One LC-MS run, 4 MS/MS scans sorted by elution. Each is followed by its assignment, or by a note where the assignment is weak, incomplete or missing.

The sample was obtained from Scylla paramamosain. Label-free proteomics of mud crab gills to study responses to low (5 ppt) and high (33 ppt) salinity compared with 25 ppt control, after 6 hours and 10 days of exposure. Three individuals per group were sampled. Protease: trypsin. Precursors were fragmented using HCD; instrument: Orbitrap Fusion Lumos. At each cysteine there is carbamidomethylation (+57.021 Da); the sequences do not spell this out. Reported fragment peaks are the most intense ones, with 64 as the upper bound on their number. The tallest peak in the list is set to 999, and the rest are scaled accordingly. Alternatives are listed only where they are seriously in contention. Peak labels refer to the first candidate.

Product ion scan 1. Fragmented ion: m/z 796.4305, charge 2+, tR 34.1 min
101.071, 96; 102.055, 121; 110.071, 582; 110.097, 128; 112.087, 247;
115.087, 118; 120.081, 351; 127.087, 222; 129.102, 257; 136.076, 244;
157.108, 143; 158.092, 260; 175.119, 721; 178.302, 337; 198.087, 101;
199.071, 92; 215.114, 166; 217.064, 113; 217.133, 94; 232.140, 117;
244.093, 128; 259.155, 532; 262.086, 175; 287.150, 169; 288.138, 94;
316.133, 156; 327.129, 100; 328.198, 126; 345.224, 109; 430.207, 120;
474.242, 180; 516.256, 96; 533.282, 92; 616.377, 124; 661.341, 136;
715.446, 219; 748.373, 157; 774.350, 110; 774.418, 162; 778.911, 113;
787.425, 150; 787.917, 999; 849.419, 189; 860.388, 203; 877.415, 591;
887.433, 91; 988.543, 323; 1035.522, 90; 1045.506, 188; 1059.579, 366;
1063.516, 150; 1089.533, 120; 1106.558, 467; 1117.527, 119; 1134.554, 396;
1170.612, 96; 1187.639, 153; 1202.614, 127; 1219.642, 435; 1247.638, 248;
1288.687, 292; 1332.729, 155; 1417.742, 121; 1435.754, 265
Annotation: {"101.07": "imm. Q", "102.06": "imm. E", "112.09": "imm. R-NH3", "120.08": "imm. F", "157.11": "y1-H2O+", "158.09": "y1-NH3+", "175.12": "y1+", "215.11": "y2-NH3+", "232.14": "y2+", "287.15": "b2-NH3+", "328.20": "y3-NH3+", "345.22": "y3+", "430.21": "b8-H2O++", "516.26": "b4-NH3+", "533.28": "b4+", "616.38": "y6+", "661.34": "b6+", "715.45": "y7+", "748.37": "b7+", "787.43": "precursor-H2O++", "787.92": "precursor-NH3++", "849.42": "a8+", "860.39": "b8-NH3+", "877.42": "b8+", "988.54": "y10+", "1035.52": "a10+", "1045.51": "b10-H2O+", "1059.58": "y11+", "1063.52": "b10+", "1106.56": "a11+", "1117.53": "b11-NH3+", "1134.55": "b11+", "1170.61": "y12-NH3+", "1187.64": "y12+", "1219.64": "a12+", "1247.64": "b12+", "1288.69": "y13+", "1417.74": "b14+", "1435.75": "y14+"}
Best hit: RFTQAGSEVSALLGR
How sure: 99%

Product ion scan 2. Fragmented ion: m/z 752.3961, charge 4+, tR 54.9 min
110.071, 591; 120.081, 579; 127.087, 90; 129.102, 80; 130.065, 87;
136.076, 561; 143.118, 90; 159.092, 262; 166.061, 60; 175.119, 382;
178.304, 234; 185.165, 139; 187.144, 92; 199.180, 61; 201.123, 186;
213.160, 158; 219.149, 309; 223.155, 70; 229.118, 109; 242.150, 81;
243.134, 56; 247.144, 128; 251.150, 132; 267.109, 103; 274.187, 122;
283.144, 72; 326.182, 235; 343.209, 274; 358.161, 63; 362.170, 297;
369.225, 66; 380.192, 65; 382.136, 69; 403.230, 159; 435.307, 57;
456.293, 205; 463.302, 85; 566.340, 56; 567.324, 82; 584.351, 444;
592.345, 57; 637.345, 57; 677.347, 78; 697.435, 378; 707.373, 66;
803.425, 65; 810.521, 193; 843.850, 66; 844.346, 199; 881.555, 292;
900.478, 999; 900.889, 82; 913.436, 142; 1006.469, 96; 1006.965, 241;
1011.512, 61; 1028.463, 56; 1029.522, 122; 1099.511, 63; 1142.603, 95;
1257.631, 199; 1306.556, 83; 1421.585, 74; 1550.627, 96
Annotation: {"110.07": "imm. H", "136.08": "imm. Y", "175.12": "y1+", "185.17": "a2+", "213.16": "b2+", "326.18": "y3-NH3+", "343.21": "y3+", "358.16": "internal IED", "380.19": "internal IHE", "382.14": "internal HED", "435.31": "a4+", "456.29": "y4+", "463.30": "b4+", "567.32": "y5-NH3+", "584.35": "y5+", "592.35": "b5+", "697.44": "y6+", "707.37": "b6+", "810.52": "y7+", "881.56": "y8+", "1006.47": "b17++", "1006.97": "b17++ isotope", "1099.51": "b9+"}
Best hit: VIIHEDYNDLRIEDGNDIALIQLPAR as its M+1 isotope
How sure: 60%
Not ruled out: VIIHEDYNDLRIEDGN(+0.98)DIALIQLPAR (20%); something else (20%)
Either deamidation, or the instrument picked a heavier isotope.

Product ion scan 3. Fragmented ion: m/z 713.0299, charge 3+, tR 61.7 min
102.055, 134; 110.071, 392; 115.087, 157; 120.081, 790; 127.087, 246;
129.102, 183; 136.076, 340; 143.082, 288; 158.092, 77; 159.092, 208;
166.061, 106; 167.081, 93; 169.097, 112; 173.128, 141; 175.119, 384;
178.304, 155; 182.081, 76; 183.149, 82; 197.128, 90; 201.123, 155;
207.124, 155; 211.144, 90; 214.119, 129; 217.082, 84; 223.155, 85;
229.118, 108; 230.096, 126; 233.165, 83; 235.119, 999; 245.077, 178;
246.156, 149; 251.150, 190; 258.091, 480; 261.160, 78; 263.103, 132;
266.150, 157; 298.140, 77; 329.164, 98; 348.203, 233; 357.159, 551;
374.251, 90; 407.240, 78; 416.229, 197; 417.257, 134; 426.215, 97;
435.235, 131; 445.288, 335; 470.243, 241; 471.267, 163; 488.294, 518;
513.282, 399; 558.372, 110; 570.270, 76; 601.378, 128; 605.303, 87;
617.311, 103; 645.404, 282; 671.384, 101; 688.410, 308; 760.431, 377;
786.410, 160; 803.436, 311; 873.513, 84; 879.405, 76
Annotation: {"102.06": "imm. E", "115.09": "a2+", "120.08": "imm. F", "143.08": "b2+", "158.09": "y1-NH3+", "175.12": "y1+", "214.12": "b3+", "246.16": "y2+", "357.16": "internal PCV", "417.26": "y3+", "470.24": "internal PCVL", "471.27": "y4-NH3+", "488.29": "y4+", "570.27": "b6+", "601.38": "y5+", "617.31": "internal PCVLF", "671.38": "y6-NH3+", "688.41": "y6+", "786.41": "y7-NH3+", "803.44": "y7+"}
Best hit: AAAPCVLFFDELDSIAK(+43.01)AR
How sure: 90%

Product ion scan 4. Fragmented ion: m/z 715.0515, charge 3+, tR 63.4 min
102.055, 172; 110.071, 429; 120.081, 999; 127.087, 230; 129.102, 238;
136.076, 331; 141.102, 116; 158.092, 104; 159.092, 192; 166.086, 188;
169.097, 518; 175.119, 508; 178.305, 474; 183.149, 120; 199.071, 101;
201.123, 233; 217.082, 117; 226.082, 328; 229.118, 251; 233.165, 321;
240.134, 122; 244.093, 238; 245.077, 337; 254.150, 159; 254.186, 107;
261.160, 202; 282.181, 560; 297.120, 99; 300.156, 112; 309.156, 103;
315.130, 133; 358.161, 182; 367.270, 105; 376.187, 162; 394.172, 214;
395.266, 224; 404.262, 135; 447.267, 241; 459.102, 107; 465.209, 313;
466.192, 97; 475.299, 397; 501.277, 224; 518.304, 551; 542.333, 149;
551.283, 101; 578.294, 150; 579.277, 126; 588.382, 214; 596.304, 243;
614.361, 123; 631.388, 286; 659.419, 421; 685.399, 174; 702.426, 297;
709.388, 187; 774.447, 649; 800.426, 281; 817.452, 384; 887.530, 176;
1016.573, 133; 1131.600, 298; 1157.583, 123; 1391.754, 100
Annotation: -
Best hit: no confident match